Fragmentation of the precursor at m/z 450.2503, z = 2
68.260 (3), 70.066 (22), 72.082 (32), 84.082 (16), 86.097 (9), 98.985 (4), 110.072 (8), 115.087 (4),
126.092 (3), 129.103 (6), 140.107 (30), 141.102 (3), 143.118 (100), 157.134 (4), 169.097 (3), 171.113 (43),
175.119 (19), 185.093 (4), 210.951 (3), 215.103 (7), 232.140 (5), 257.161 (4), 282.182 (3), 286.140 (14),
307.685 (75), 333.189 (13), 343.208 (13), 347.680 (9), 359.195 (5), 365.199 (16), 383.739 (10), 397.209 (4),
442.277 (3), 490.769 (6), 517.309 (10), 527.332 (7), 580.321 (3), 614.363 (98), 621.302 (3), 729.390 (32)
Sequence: AVDPK[Propionyl]TGR
Assignment confidence: good
Other contenders: -
Mods: propionylation on K5
Molecular formula: C38H66N12O13
Matched intensity: 75%
Bond coverage: 6 of 7
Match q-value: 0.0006
Protein's organism: Homo sapiens
Identified fragments:
143.118	a2
614.363	y5
307.685	y5(2+)
171.113	b2
729.390	y6
72.082	Imm-V
70.066	Imm-P
175.119	y1
365.199	y6(2+)
286.140	b3
333.189	y3
517.309	y4
215.103	internal VD
232.140	y2
397.209	internal DPK[Propionyl]
282.182	internal PK[Propionyl]

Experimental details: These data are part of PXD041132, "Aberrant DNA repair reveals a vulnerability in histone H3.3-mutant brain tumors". Derived from Homo sapiens. Experimental condition: strain: U2OS; material: cells (histone gel bands from total extract). The sample was digested using trypsin. Measured on Q Exactive HF (HCD).